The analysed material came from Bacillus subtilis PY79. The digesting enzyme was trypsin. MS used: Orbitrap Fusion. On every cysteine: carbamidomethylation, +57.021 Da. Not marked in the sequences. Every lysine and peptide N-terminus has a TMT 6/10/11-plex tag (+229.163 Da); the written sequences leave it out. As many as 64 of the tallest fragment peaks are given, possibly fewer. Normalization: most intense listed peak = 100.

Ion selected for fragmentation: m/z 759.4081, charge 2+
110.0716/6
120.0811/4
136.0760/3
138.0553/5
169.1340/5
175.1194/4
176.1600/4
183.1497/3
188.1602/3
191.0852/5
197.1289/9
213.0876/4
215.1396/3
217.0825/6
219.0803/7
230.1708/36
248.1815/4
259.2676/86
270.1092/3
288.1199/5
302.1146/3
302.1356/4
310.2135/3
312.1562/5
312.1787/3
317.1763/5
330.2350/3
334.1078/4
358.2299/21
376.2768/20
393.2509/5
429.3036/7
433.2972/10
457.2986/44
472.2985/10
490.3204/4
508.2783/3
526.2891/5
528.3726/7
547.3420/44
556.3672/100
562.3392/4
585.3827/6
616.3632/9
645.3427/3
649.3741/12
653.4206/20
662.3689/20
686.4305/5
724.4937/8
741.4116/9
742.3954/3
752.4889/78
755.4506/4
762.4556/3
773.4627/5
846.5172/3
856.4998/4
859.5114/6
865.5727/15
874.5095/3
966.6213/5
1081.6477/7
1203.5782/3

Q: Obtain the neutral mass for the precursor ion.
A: The expression (m/z − 1.00728) × 2 evaluates to 1516.802 Da.

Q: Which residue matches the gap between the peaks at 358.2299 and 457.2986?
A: Between the peaks lies a gap of 99.0687, matching valine (V), for which the residue mass is 99.0684.

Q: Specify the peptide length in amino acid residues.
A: Residue count: 12.

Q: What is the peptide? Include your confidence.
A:
- QVVPVLTDAM(ox)AE - 99%

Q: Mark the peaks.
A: int. VP-CO at 169.1340 | int. AM(ox)-CO at 191.0852 | int. VP at 197.1289 | int. LT at 215.1396 | int. TD at 217.0825 | int. AM(ox) at 219.0803 | cleaved tag at 230.1708 | int. TDA-H2O at 270.1092 | int. TDA at 288.1199 | y3-CH4SO at 302.1356 | int. PVL at 310.2135 | a1 at 330.2350 | int. DAM(ox) at 334.1078 | b1 at 358.2299 | a2 at 429.3036 | b2 at 457.2986 | int. PVLTD at 526.2891 | a3 at 528.3726 | b3 at 556.3672 | b4 at 653.4206 | a5 at 724.4937 | b5 at 752.4889 | b6 at 865.5727 | b7 at 966.6213 | b8 at 1081.6477

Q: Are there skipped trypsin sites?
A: No site was missed.

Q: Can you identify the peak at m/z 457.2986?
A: The signal at m/z 457.2986 corresponds to b2, namely the first 2 residues (QV), charge 1+.